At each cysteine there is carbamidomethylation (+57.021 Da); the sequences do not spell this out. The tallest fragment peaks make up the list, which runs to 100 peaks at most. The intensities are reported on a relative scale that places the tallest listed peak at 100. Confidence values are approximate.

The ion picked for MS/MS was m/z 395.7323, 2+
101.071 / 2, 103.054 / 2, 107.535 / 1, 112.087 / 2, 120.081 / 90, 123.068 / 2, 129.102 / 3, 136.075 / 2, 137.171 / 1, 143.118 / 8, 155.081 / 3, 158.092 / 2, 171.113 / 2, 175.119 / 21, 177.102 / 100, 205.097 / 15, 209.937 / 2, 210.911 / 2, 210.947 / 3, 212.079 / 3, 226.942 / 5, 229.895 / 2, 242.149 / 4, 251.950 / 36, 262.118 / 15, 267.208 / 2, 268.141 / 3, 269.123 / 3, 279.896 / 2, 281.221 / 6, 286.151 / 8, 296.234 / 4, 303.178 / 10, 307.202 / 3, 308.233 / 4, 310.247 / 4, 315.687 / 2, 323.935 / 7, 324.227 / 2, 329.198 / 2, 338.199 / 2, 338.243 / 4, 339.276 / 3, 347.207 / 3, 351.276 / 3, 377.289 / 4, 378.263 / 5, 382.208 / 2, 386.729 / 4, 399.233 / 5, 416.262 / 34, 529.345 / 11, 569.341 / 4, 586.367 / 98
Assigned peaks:
ion	m/z
y1 +R	175.12
y2 +Q	303.18
y3 +L	416.26
y4 +L	529.35
y5 +G	586.37
b2 +GF	205.10
b3 +G	262.12
y1-17	158.09
y2-17	286.15
y3-17	399.23
y5-17	569.34
a2	177.10
parent-18^2	386.73
int(GL-28)	143.12
int(GL)	171.11
int(LQ)	242.15
imm. Q	101.07
imm. R-17	112.09
imm. F	120.08
Putative IDs:
  GFGLLQR (99%)
Mods: none; Molecular formula: C36H59N11O9; Calculated monoisotopic mass: 789.4497 Da; Precursor error: +0.4 ppm; Backbone bonds with an ion: 5 of 6; Precursor neutral mass: 789.450 Da; Order not shown by the fragments: G1-F2

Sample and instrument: Enzyme: trypsin.